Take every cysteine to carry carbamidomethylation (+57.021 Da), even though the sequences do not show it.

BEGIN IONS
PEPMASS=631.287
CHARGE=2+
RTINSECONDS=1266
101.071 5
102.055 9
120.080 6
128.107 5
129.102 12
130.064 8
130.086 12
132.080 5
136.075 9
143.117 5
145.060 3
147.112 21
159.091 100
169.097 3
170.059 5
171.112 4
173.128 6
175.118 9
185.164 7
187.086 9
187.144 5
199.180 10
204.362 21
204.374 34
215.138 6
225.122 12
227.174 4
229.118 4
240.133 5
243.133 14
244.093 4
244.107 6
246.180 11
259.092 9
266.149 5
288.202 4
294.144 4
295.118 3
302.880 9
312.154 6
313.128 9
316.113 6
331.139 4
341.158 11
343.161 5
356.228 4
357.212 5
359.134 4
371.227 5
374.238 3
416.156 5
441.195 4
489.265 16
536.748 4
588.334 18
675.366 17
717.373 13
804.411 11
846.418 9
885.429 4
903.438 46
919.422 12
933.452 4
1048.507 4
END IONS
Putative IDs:
1. N[+0.9840]GWGEEVDQVK (prob. 0.98)
Mods: deamidation on N1
Calculated mass: 1260.5622 Da
Explained intensity: 53%
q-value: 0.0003
Protein match: Trinucleotide repeat-containing gene 6B protein (Tnrc6b, Q8BKI2)
Residues: 784-794
Annotated peaks: {"101.071": "Imm-Q", "102.055": "Imm-E", "129.102": "y1-H2O", "130.086": "y1-NH3", "145.060": "a2", "147.112": "y1", "159.091": "Imm-W", "229.118": "int. EV", "244.093": "int. DQ", "244.107": "int. GW", "246.180": "y2", "259.092": "int. EE", "316.113": "int. GEE", "331.139": "a3", "343.161": "int. VDQ", "356.228": "y3-H2O", "357.212": "y3-NH3", "359.134": "b3", "374.238": "y3", "416.156": "b4", "489.265": "y4", "536.748": "y9-NH3 2+", "588.334": "y5", "717.373": "y6", "846.418": "y7", "885.429": "y8-H2O", "903.438": "y8"}

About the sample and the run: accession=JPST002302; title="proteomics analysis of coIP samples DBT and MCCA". The origin of the sample is Mus musculus. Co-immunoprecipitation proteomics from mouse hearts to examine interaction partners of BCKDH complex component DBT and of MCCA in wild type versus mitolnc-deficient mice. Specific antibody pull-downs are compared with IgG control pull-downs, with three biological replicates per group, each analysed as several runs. Recorded for this sample: genotype: wild type; treatment: anti-DBT antibody pull-down. Proteolysis was carried out with trypsin. Fragmentation by HCD; spectra measured on Q Exactive.